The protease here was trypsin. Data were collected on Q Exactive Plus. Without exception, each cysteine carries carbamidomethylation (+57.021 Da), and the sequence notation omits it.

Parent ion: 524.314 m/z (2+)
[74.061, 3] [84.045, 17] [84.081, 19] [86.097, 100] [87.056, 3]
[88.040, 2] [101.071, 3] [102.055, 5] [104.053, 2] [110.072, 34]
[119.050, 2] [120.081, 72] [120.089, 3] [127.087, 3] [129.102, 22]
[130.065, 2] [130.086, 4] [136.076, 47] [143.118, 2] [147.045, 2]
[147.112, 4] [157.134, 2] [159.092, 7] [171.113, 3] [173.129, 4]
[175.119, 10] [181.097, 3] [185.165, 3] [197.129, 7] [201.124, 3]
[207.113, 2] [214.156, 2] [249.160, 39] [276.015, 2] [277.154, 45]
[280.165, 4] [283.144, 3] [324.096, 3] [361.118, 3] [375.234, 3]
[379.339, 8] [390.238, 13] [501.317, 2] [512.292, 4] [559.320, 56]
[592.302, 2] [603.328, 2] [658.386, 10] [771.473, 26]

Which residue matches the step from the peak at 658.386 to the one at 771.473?
The distance between the peaks is 113.087, which fits the residue mass of leucine or isoleucine (L/I), 113.084.

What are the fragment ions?
175.119	y1
375.234	y3
559.320	y5
280.165	y5^2+
658.386	y6
771.473	y7
277.154	b2
390.238	b3
249.160	a2
173.129	internal SL-CO
197.129	internal VP
201.124	internal SL
86.097	imm L/I
136.076	imm Y

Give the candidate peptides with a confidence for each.
LYLVPSLSR - 99%

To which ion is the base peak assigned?
The identity of the m/z 86.097 peak is imm L/I: the immonium ion of leucine or isoleucine.

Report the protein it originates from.
WD domain, G-beta repeat-containing protein (TGGT1_310310, S7W167), residues 176 to 184.

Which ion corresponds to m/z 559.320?
m/z 559.320 corresponds to y5, i.e. the last 5 residues (PSLSR), charge 1+.

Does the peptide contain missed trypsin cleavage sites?
Zero missed sites.